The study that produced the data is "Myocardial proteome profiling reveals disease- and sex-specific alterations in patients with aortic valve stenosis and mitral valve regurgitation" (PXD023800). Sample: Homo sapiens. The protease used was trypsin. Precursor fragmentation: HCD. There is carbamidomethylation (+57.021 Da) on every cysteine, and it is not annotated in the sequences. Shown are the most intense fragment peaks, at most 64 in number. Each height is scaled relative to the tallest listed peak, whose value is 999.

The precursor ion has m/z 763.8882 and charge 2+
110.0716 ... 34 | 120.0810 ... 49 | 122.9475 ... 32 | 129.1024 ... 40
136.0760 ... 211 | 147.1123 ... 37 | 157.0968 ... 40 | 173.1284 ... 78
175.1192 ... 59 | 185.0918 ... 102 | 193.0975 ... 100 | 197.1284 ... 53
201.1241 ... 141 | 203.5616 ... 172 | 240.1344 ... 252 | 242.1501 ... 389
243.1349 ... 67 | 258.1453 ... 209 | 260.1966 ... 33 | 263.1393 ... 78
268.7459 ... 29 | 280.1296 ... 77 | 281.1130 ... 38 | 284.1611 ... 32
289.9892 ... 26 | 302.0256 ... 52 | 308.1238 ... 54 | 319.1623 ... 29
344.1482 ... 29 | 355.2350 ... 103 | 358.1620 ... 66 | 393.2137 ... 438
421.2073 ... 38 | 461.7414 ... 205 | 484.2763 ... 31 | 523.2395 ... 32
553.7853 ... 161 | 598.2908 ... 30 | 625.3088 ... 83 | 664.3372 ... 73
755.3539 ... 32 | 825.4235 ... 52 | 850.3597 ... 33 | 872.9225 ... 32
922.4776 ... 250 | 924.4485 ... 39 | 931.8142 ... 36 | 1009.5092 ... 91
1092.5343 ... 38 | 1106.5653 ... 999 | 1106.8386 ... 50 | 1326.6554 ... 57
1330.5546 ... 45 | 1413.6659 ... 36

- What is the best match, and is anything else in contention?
  ISGYPSPTVTWYR, 0.99

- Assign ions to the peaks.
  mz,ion
175.1192,y1
625.3088,y4
825.4235,y6
922.4776,y7
461.7414,y7 2+
1009.5092,y8
1106.5653,y9
553.7853,y9 2+
1326.6554,y11
1413.6659,y12
201.1241,b2
258.1453,b3
421.2073,b4
240.1344,b3-H2O
173.1284,a2
393.2137,a4
157.0968,internal PS-CO
185.0918,internal PS
308.1238,internal SGY
136.0760,immonium Y